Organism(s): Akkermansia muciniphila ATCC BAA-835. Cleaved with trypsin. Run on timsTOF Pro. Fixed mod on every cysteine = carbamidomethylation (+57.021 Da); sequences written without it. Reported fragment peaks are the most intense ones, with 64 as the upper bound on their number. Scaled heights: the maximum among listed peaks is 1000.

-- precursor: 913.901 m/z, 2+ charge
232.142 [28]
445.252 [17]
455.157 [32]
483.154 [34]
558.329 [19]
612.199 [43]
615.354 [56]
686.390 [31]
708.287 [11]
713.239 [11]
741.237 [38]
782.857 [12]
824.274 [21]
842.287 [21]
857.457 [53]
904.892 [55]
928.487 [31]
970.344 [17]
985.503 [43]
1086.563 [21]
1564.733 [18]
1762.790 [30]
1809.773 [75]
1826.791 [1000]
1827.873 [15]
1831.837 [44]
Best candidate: M(ox)DGYEETGAGNAGLNVGR, very high
Elemental formula: C73H115N23O30S
Theoretical neutral mass: 1825.7901 Da
Matched intensity: 90%
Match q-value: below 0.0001
Residues whose order the peaks leave open: M1-D2, G3-Y4, G10-N11, N15-V16, G17-R18
Identified fragments:
232.14  y2
445.25  y4
558.33  y5
615.35  y6
686.39  y7
857.46  y9
928.49  y10
985.50  y11
1086.56  y12
1564.73  y16
782.86  y16^2+
483.15  b4
612.20  b5
741.24  b6
842.29  b7
970.34  b9
824.27  b7-H2O
455.16  a4
713.24  a6
904.89  prec-H2O^2+
1826.79  prec